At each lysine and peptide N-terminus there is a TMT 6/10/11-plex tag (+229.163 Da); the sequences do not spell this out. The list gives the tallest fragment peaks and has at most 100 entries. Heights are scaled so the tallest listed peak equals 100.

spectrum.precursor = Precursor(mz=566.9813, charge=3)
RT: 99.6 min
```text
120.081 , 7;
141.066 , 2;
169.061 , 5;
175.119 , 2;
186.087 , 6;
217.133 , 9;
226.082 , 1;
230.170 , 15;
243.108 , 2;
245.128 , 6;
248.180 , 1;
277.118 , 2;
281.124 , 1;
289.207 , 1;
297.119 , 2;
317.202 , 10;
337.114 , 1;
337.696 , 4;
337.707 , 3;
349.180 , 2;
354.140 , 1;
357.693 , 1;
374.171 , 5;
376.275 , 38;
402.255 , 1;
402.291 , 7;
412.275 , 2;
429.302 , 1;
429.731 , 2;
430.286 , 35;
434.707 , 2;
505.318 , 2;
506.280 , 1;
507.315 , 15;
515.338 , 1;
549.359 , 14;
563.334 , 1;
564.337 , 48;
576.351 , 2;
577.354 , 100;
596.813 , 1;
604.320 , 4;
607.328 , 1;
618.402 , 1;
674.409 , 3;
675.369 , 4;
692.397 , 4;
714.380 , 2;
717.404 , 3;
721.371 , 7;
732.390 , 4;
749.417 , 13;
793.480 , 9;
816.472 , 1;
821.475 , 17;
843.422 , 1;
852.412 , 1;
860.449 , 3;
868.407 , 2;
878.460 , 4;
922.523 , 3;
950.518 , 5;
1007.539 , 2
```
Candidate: SLFPFEGQGMK [near certain, 99%]
Chemical formula: C73[13C]8H125N15[15N]2O20S; Calculated monoisotopic mass: 1697.9217 Da; Precursor mass error: +0.2 ppm; Backbone bonds with an ion: 10 of 10; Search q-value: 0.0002; Source protein: Karst, isoform E (kst, A8JNJ6); Taxon: Drosophila melanogaster; Measured neutral mass: 1697.922 Da; Residues the ladder does not order: none
Fragment matches: imm. F 120.081 | int(GQ) 186.087 | int(FP-CO) 217.133 | cleaved tag 230.170 | int(GQG) 243.108 | int(FP) 245.128 | int(FE) 277.118 | a1 289.207 | b1 317.202 | int(PFE) 374.171 | y1 376.275 | a2 402.291 | b2-H2O 412.275 | b2 430.286 | y2 507.315 | a3 549.359 | y3 564.337 | b3 577.354 | b4 674.409 | y4-NH3 675.369 | y4 692.397 | y5-NH3 732.390 | y5 749.417 | a5 793.480 | b5 821.475 | y6-H2O 860.449 | y6 878.460 | a6 922.523 | b6 950.518 | b7 1007.539

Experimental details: The sample was taken from Drosophila melanogaster. Proteins were subjected to digestion with trypsin. Instrument: Orbitrap Fusion, HCD.